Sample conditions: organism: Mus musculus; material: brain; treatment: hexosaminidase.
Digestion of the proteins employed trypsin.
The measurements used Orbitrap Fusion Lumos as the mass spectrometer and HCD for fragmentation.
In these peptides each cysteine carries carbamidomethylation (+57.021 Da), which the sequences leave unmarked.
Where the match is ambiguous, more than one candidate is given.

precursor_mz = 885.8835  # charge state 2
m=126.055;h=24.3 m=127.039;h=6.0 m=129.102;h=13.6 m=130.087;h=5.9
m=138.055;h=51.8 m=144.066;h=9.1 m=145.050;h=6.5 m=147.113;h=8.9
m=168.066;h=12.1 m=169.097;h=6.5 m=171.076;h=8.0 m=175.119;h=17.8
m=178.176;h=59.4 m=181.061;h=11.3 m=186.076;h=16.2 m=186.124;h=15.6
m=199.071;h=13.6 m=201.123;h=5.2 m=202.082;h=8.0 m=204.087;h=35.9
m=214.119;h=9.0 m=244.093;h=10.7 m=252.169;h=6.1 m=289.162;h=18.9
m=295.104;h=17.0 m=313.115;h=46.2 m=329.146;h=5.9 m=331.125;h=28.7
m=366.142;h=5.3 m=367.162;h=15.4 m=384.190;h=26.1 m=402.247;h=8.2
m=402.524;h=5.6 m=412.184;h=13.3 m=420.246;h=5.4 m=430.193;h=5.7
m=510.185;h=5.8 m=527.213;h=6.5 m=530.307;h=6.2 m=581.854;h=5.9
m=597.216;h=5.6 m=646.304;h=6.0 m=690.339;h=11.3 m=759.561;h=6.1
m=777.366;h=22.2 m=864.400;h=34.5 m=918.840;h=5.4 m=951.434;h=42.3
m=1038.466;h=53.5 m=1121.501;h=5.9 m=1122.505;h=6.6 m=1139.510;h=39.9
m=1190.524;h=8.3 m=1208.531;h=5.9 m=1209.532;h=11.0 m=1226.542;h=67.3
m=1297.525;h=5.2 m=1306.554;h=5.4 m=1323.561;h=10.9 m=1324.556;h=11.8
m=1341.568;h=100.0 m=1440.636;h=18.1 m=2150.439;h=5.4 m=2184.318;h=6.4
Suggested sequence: ESNVDSTSSSSCQINR
Conf.: 0.99
Modified residues: only the fixed ones
Calculated mass: 1769.7486 Da
Explained intensity: 59%
Cleavages seen: 13 of 15
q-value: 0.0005
Source protein: Striatin (Strn, O55106)
Taxon: Mus musculus
Measured neutral mass: 1769.752 Da
Order taken from the database: E1-N3
Fragment ions:
m=126.055;h=24.3(?) m=127.039;h=6.0(?) m=129.102;h=13.6(?) m=130.087;h=5.9(?)
m=138.055;h=51.8(?) m=144.066;h=9.1(?) m=145.050;h=6.5(?) m=147.113;h=8.9(?)
m=168.066;h=12.1(?) m=169.097;h=6.5(?) m=171.076;h=8.0(?) m=175.119;h=17.8(y1)
m=178.176;h=59.4(?) m=181.061;h=11.3(?) m=186.076;h=16.2(?) m=186.124;h=15.6(internal NV-28)
m=199.071;h=13.6(b2-18) m=201.123;h=5.2(?) m=202.082;h=8.0(internal SN) m=204.087;h=35.9(?)
m=214.119;h=9.0(internal NV) m=244.093;h=10.7(?) m=252.169;h=6.1(?) m=289.162;h=18.9(y2)
m=295.104;h=17.0(?) m=313.115;h=46.2(b3-18) m=329.146;h=5.9(internal NVD) m=331.125;h=28.7(b3)
m=366.142;h=5.3(?) m=367.162;h=15.4(?) m=384.190;h=26.1(?) m=402.247;h=8.2(y3)
m=402.524;h=5.6(?) m=412.184;h=13.3(b4-18) m=420.246;h=5.4(?) m=430.193;h=5.7(b4)
m=510.185;h=5.8(?) m=527.213;h=6.5(b5-18) m=530.307;h=6.2(y4) m=581.854;h=5.9(?)
m=597.216;h=5.6(?) m=646.304;h=6.0(?) m=690.339;h=11.3(y5) m=759.561;h=6.1(?)
m=777.366;h=22.2(y6) m=864.400;h=34.5(y7) m=918.840;h=5.4(?) m=951.434;h=42.3(y8)
m=1038.466;h=53.5(y9) m=1121.501;h=5.9(y10-18) m=1122.505;h=6.6(y10-18+i) m=1139.510;h=39.9(y10)
m=1190.524;h=8.3(?) m=1208.531;h=5.9(y11-18) m=1209.532;h=11.0(?) m=1226.542;h=67.3(y11)
m=1297.525;h=5.2(?) m=1306.554;h=5.4(?) m=1323.561;h=10.9(y12-18) m=1324.556;h=11.8(y12-17)
m=1341.568;h=100.0(y12) m=1440.636;h=18.1(y13) m=2150.439;h=5.4(?) m=2184.318;h=6.4(?)